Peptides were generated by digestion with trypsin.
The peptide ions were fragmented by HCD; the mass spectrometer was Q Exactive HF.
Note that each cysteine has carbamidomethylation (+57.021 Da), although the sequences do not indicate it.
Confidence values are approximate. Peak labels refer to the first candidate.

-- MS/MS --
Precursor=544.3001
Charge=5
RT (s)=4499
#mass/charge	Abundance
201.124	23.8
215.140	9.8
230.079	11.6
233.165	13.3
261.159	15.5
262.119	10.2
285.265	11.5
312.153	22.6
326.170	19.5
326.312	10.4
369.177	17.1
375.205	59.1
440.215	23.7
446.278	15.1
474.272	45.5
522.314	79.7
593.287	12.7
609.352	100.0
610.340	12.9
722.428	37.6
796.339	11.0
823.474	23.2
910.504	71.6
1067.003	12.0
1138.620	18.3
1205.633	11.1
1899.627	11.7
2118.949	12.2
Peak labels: 201.124 [IS internal] | 215.140 [TI internal] | 230.079 [DN internal] | 233.165 [a2] | 261.159 [b2] | 262.119 [FN internal] | 312.153 [PVD internal] | 326.170 [PID internal] | 369.177 [GPVD internal] | 375.205 [b3] | 440.215 [PIDN internal] | 446.278 [a4] | 474.272 [b4] | 522.314 [y4] | 609.352 [y5] | 610.340 [y11-H2O(2+)] | 722.428 [y6] | 823.474 [y7] | 910.504 [y8] | 1138.620 [y10]
Rank 1: IFNVLGEPIDNLGPVDISTISPIHR via the M+1 peak
ID confidence: 80%
Alternatives: IFNVLGEPIDN[Deamidated]LGPVDISTISPIHR [5%]
Neutral mass: 2716.464 Da (M+1 peak)